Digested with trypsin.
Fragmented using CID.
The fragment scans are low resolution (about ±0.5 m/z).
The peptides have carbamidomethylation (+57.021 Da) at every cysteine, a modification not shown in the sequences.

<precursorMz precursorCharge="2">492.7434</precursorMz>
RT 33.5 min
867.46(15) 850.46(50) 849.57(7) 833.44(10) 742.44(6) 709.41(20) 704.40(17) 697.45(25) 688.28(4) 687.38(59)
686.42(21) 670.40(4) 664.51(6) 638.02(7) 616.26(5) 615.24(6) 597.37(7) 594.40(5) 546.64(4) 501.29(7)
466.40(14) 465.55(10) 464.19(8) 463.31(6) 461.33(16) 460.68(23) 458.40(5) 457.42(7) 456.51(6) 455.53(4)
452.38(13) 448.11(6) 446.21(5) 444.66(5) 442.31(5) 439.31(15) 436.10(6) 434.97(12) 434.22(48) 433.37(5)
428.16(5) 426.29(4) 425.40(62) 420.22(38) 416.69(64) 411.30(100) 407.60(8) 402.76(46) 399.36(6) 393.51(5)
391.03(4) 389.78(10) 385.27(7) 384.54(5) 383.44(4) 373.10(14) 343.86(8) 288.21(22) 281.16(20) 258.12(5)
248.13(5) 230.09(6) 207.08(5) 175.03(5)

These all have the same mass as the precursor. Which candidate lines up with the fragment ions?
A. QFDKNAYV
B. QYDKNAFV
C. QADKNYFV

Option A: QFDKNAYV. b and y ions matched in the spectrum: 8 for A, 3 for B and 5 for C.

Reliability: 98%
Assigned peaks: b6-NH3 687.38, b7-NH3 850.46, b7++ 434.22, b6-H2O 686.42, y6 709.41, y2 281.16, b6 704.40, b7 867.46, y4 466.40, b3-H2O 373.10, b4-H2O 501.29, b5-H2O 615.24, y5 594.40, b2-H2O 258.12, a2 248.13, b6-NH3 13C 688.28